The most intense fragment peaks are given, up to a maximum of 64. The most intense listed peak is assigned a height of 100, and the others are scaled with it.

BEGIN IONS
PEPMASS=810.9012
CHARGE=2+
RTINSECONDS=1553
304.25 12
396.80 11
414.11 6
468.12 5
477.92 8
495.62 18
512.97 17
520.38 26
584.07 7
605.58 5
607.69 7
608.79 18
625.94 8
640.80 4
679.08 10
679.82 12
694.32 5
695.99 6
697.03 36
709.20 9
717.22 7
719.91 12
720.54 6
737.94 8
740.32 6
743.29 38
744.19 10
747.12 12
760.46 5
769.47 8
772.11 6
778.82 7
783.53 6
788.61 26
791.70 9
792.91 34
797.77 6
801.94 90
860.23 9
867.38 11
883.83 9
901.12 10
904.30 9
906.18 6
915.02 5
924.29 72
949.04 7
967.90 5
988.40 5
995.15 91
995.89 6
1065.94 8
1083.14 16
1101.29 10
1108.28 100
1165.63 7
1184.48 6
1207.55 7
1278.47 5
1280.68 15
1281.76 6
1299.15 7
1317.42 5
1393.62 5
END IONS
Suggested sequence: QVDAVIAGM[+15.9949]SITDER
Est. probability: 0.99
Molecular formula: C66H113N19O26S; Theoretical neutral mass: 1619.7825 Da; Precursor mass error: +3.3 ppm; Share of listed intensity explained: 56%; Bond coverage: 11 of 14; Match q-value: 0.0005; Protein match: Amino acid ABC transporter substrate-binding protein (PAAT family) /amino acid ABC transporter membrane protein (PAAT family) (C8U37_12315, A0A2T5IBW2); Neutral mass: 1619.788 Da; Order not fixed by the main ion series: V2-D3, T12-D13, E14-R15
Peaks accounted for:
b(4)-NH3: 396.80
b(4): 414.11
b(5): 512.97
b(6): 625.94
b(7)-H2O: 679.08
b(7) or y(13)²⁺: 697.03
y(6): 719.91
y(14)²⁺: 747.12
prec-H2O²⁺: 801.94
y(7): 867.38
b(9): 901.12
y(8)-H2O: 906.18
y(8): 924.29
b(10): 988.40
y(9): 995.15
b(11)-H2O: 1083.14
b(11): 1101.29
y(10): 1108.28
b(12)-H2O: 1184.48
y(12): 1278.47
b(13): 1317.42

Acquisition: Species of origin: Trichococcus patagoniensis. Digestion of the proteins employed trypsin. For these measurements the instrument was LTQ Orbitrap and fragmentation was done by CID. Fragments were measured at unit resolution, so match them within 0.5 m/z.